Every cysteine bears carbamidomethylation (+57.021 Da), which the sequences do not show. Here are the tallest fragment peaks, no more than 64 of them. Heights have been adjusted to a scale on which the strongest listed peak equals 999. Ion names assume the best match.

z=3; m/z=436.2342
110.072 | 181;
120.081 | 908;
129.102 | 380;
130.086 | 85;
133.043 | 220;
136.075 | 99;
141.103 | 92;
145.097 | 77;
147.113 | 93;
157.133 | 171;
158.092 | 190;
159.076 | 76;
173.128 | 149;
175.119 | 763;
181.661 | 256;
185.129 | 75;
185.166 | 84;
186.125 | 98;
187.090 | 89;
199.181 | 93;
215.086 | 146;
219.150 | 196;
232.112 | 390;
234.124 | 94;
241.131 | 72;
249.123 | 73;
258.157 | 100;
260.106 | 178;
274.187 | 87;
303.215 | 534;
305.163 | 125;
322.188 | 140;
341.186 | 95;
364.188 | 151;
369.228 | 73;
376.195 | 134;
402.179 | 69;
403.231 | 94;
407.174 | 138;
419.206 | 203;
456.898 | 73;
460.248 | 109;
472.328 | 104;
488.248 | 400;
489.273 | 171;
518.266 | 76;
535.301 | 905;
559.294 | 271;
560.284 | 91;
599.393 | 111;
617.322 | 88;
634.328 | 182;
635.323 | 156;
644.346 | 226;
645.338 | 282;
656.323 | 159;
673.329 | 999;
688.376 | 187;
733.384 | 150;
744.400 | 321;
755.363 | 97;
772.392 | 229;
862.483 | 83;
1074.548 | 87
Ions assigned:
175.12 → y1
322.19 → y2
535.30 → y4
258.16 → b2
488.25 → b4
673.33 → b6
772.39 → b7
158.09 → y1-NH3
305.16 → y2-NH3
419.21 → y3-NH3
241.13 → b2-NH3
755.36 → b7-NH3
645.34 → a6
744.40 → a7
120.08 → immonium F
Proposed peptides:
1) TRTEANVVNFR 0.99
Formula: C55H91N19O18; Calculated monoisotopic mass: 1305.6789 Da; Mass error: +1.4 ppm; Explained intensity: 45%; Bond coverage: 6 of 10; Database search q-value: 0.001; Protein: Leucine--tRNA ligase (leuS, P9WFV1); Measured neutral mass: 1305.681 Da; Order taken from the database: T1-R2, T3-E4, A5-N6, V8-N9

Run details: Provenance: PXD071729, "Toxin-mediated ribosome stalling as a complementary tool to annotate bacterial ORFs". In terms of species, the sample is from Mycobacterium tuberculosis H37Rv. enzyme=trypsin. Spectrometer: Orbitrap Eclipse.